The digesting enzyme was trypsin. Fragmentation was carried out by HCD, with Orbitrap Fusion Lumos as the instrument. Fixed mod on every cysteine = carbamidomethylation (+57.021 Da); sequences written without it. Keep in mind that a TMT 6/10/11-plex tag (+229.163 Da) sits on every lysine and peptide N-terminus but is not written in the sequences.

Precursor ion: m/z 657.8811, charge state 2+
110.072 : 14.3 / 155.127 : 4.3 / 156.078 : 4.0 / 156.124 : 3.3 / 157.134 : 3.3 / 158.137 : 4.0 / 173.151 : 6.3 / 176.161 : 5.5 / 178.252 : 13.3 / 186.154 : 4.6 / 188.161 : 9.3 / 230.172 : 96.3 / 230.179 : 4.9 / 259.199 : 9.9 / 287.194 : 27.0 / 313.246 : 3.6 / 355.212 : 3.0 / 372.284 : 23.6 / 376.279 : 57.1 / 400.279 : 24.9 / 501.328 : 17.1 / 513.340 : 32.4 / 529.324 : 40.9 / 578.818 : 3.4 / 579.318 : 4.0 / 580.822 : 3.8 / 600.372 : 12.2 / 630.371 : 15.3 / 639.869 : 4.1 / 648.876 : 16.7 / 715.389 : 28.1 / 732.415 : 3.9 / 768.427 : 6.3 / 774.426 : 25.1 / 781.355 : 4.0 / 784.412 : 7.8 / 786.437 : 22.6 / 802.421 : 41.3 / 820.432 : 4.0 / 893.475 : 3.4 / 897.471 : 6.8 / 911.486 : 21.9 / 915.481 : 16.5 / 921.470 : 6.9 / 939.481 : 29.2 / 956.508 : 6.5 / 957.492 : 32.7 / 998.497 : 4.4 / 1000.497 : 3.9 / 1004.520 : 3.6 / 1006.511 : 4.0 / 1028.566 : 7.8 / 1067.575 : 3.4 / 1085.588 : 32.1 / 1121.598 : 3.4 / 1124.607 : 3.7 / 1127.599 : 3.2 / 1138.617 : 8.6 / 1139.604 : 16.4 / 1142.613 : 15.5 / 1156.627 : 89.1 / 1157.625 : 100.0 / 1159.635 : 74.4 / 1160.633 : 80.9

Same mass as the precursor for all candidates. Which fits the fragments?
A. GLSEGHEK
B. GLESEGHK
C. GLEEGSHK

Answer: C

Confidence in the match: almost certain, 99%
Fragment matches: 110.072 Imm-H; 230.172 cleaved tag; 259.199 a1; 287.194 b1; 372.284 a2; 376.279 y1; 400.279 b2; 501.328 a3; 513.340 y2; 529.324 b3; 600.372 y3; 648.876 precursor-H2O(2+); 715.389 b5; 768.427 y5-H2O; 774.426 a6; 784.412 b6-H2O; 786.437 y5; 802.421 b6; 897.471 y6-H2O; 911.486 a7; 915.481 y6; 921.470 b7-H2O; 939.481 b7; 1028.566 y7